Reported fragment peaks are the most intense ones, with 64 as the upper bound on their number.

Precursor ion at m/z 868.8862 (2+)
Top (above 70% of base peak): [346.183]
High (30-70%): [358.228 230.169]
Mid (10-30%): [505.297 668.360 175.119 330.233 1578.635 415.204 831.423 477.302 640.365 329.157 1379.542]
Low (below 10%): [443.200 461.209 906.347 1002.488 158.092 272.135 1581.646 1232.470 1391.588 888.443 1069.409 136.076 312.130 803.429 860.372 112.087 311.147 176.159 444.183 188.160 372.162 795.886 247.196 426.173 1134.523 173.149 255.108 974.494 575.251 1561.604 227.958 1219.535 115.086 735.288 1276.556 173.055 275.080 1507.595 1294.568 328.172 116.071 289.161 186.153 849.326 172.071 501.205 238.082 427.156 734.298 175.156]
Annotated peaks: 175.119 -> y1, 289.161 -> y2, 346.183 -> y3, 461.209 -> y4, 575.251 -> y6, 735.288 -> y7, 849.326 -> y8, 906.347 -> y9, 1069.409 -> y10, 1232.470 -> y11, 1379.542 -> y12, 358.228 -> b1, 505.297 -> b2, 668.360 -> b3, 831.423 -> b4, 888.443 -> b5, 1002.488 -> b6, 1219.535 -> b8, 1276.556 -> b9, 1391.588 -> b10, 158.092 -> y1-NH3, 272.135 -> y2-NH3, 328.172 -> y3-H2O, 329.157 -> y3-NH3, 443.200 -> y4-H2O, 444.183 -> y4-NH3, 501.205 -> y5-NH3, 330.233 -> a1, 477.302 -> a2, 640.365 -> a3, 803.429 -> a4, 974.494 -> a6, 860.372 -> parent-NH3 2+, 172.071 -> internal GN, 173.055 -> internal GN[Deamidated], 275.080 -> internal NC[Carbamidomethyl], 112.087 -> immonium R-NH3, 136.076 -> immonium Y, 230.169 -> cleaved tag
Putative IDs:
  [TMT6plex]-QFYYGNC[Carbamidomethyl]GGN[Deamidated]GNR (99%)
Elemental formula: C71[13C]4H106N21[15N]O24S; Monoisotopic mass: 1735.7576 Da; Precursor error: +0.2 ppm; Bond coverage: 12 of 12; Observed mass: 1735.758 Da; Order not fixed by the main ion series: none

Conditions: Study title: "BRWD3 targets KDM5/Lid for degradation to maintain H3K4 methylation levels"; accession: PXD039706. The biological material was derived from Drosophila melanogaster. Sample details: material: embryos; time: 18-24 h after egg laying; extract: anti-HA immunoprecipitation; mixed conditions: BRWD3-HA IP and Oregon-R control IP, 3 replicates each. The protease used was trypsin. The fragmentation method was HCD, and the measurements were made on Orbitrap Fusion.